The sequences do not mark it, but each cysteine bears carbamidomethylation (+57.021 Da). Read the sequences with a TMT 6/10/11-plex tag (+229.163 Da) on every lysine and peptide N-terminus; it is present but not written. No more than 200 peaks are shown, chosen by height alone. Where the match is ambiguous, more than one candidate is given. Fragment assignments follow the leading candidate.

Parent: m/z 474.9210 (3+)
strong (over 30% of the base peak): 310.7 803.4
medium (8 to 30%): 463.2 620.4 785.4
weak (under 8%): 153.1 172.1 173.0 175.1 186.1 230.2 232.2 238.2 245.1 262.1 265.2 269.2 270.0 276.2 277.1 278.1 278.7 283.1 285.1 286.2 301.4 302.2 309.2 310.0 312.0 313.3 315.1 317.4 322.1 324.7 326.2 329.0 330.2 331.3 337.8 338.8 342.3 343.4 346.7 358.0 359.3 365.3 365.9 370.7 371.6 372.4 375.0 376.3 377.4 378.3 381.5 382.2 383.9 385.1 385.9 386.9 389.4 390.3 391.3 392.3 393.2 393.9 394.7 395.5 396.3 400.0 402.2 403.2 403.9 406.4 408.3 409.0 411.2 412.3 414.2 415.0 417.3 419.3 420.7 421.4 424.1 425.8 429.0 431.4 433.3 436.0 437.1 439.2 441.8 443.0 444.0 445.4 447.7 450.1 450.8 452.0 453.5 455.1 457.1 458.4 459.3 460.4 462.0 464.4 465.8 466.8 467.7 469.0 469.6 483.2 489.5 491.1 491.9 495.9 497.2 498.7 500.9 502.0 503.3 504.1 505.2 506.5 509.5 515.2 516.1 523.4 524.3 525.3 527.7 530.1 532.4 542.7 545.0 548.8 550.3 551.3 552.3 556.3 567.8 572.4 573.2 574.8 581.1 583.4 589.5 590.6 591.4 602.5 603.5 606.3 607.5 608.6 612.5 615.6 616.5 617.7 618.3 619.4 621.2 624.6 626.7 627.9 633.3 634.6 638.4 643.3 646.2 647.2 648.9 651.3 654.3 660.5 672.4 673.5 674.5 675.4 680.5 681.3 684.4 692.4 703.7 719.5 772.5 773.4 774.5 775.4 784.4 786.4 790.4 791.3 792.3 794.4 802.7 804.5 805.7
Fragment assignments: 376.3 (y1), 523.4 (y2), 620.4 (y3), 310.7 (y3++), 503.3 (b2), 618.3 (b3), 803.4 (b5), 402.2 (b5++), 785.4 (b5-H2O), 393.2 (b5-H2O++), 377.4 (y1 isotope), 619.4 (b3 isotope), 621.2 (y3 isotope), 786.4 (b5-H2O isotope), 804.5 (b5 isotope)
Candidate: CLDGQPM[Oxidation]K - 0.99
Modified residues: oxidation on M7; Elemental formula: C54[13C]8H105N13[15N]2O18S2; Calculated mass: 1421.7413 Da; Precursor error: -0.1 ppm; Share of listed intensity explained: 70%; Cleavages seen: 5 of 7; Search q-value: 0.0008; Protein: Polymerase delta-interacting protein 3 (POLDIP3, Q9BY77); Residues: 338-345; Protein's organism: Homo sapiens; Observed mass: 1421.741 Da; Order taken from the database: C1-L2, G4-Q5

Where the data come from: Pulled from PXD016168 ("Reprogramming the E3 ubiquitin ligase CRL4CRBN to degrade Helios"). Species: Homo sapiens. Sample conditions: run type: fraction series; strain: Jurkat; material: cells; health: T-cell acute lymphoblastic leukemia cell line; time: 4 hours; tmt channels: vehicle (DMSO) x3, ALV1 1 µM, ALV2 1 µM; fraction: 10. Digested with trypsin. MS2 spectra: CID, acquired on Orbitrap Fusion Lumos. Expect fragment mass errors of up to 0.5 m/z.